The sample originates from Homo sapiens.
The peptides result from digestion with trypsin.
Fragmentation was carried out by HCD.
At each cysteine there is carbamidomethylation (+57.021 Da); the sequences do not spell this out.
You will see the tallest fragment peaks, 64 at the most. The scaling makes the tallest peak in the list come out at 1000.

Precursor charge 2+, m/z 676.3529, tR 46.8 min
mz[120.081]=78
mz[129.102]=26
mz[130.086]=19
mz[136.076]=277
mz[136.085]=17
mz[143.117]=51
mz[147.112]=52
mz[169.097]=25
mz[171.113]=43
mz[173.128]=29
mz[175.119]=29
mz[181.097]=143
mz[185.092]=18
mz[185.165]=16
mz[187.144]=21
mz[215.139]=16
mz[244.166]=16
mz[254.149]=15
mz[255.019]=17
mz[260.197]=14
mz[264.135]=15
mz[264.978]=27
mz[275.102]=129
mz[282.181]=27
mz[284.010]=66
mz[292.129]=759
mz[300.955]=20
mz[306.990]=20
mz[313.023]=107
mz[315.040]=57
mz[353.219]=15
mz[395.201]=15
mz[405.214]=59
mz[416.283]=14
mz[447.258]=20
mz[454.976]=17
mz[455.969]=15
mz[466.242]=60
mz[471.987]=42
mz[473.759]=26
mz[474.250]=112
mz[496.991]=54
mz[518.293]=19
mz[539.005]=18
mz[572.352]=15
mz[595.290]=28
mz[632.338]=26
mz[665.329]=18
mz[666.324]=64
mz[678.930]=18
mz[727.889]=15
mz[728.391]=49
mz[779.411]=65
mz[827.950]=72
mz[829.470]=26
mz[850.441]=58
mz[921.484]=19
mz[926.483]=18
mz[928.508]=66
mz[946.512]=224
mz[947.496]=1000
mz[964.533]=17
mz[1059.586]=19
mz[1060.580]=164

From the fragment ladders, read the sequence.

The precursor sits at m/z 676.3529 with charge 2+, so the neutral mass is 1350.691 Da.

y ions: C-terminus first, starting mass water plus a proton (19.018):
y1 175.119: +156.101 = R
y3 395.201: +220.082 = a gap that could be G + Y
y4 466.242: +71.041 = A
y5 595.290: +129.048 = a mass that would fit E
y6 666.324: +71.034 = A
y7 779.411: +113.087 = L/I
y8 850.441: +71.030 = A
y9 947.496: +97.055 = P
y10 1060.580: +113.084 = L/I
Step from the last y ion to MH+: 291.12 = a gap that could be Q + Y

The b-ion series, read from the N-terminus, with a start of 1.007 (one proton):
b2 292.129: +291.122 = a gap that could be Q + Y
b3 405.214: +113.085 = L/I

That gives [gap 291.122]LPALA[gap 129.048]A[gap 220.082]R; these steps do not settle the rest. L = Leu or Ile.

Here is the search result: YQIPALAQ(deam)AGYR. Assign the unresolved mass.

Gap 291.122 -> YQ (291.122)
Gap 129.048 -> Q(deam) (129.043)
Gap 220.082 -> GY (220.085)
Calculated mass 1350.693 Da; observed 1350.691 Da.

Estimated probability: 0.99
Fragment matches: 136.076 immonium Y, 169.097 PA internal, 175.119 y_1, 264.135 a_2, 275.102 b_2-NH3, 282.181 IPA internal, 292.129 b_2, 353.219 PALA internal, 395.201 y_3, 405.214 b_3, 466.242 y_4, 474.250 y_9^2, 595.290 y_5, 666.324 y_6, 779.411 y_7, 850.441 y_8, 947.496 y_9, 1060.580 y_10